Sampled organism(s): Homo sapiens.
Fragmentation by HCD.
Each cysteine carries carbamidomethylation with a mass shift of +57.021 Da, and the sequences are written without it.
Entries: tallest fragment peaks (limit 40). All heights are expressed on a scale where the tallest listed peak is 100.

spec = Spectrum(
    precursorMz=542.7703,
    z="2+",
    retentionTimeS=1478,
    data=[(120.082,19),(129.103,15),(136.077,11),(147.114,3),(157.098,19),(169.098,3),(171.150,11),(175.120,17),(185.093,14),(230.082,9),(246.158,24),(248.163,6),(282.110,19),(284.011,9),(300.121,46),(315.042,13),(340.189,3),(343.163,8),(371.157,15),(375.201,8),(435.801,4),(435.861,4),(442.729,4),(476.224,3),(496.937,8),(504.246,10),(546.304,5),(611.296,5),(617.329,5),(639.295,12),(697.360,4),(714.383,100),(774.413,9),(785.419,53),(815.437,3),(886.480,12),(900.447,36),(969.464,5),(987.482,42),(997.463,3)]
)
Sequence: PSDAPLEEAR (almost certain)
Modified residues: none | Elemental formula: C45H73N13O18 | Monoisotopic mass: 1083.5197 Da | Precursor mass error: +5.9 ppm | Intensity explained: 72% | Protein: UBX domain-containing protein 4 (UBXN4, Q92575) | Protein positions: 337-346 | Species: Homo sapiens | Order not shown by the fragments: none
Fragment ions: [(714.383, "y6"), (785.419, "y7"), (300.121, "b3"), (987.482, "y9"), (900.447, "y8"), (246.158, "y2"), (157.098, "a2"), (282.110, "b3-H2O"), (175.120, "y1"), (371.157, "b4"), (185.093, "b2"), (504.246, "y4"), (375.201, "y3"), (343.163, "a4"), (617.329, "y5"), (969.464, "y9-H2O"), (697.360, "y6-NH3"), (340.189, "int. PLE"), (169.098, "int. AP")]